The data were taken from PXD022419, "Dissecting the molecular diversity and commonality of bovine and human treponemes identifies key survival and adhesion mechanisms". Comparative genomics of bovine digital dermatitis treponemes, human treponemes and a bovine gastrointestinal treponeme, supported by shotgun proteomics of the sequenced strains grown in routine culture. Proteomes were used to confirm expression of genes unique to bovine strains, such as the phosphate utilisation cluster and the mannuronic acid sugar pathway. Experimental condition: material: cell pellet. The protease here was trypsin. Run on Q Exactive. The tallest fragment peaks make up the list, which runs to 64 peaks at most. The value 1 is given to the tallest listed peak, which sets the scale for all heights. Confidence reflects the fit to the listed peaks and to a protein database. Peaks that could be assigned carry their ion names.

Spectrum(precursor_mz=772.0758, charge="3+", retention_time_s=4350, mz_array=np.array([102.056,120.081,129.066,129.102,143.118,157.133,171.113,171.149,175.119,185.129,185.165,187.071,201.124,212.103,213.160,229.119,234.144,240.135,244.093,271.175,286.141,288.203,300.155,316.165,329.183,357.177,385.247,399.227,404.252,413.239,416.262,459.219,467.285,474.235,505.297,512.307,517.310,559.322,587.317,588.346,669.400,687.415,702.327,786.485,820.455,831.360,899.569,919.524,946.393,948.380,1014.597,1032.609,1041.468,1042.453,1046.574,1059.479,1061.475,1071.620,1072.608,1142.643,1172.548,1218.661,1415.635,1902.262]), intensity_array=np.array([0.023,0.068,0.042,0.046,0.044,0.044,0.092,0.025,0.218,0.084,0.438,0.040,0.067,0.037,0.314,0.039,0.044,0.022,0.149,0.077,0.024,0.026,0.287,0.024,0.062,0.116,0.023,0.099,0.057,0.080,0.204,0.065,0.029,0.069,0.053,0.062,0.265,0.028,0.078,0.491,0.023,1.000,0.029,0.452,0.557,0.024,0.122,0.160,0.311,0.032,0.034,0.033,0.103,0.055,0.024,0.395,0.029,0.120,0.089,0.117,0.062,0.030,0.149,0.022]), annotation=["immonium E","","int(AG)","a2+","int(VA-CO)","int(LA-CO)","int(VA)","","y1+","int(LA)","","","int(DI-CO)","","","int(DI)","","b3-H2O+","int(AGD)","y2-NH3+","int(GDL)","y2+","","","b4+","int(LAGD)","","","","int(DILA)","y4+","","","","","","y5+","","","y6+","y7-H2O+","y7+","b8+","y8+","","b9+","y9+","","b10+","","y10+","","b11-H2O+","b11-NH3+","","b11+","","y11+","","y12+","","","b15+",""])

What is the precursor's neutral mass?
Neutral mass: 2313.206 Da; formula: (m/z − 1.00728) × 3.

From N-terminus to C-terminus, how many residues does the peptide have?
Number of residues: 24.

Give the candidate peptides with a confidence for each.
{"VGTAGGMQEDILAGDLVVATGAIR": "98%"}
Probably co-isolated: LVLGEIVPAFTGISK (2+), giving 213.16 b2+; 234.14 y2+; 404.25 y4+; 505.30 y5+; 512.31 b5+; 820.46 y8+; 919.52 y9+; 1032.61 y10+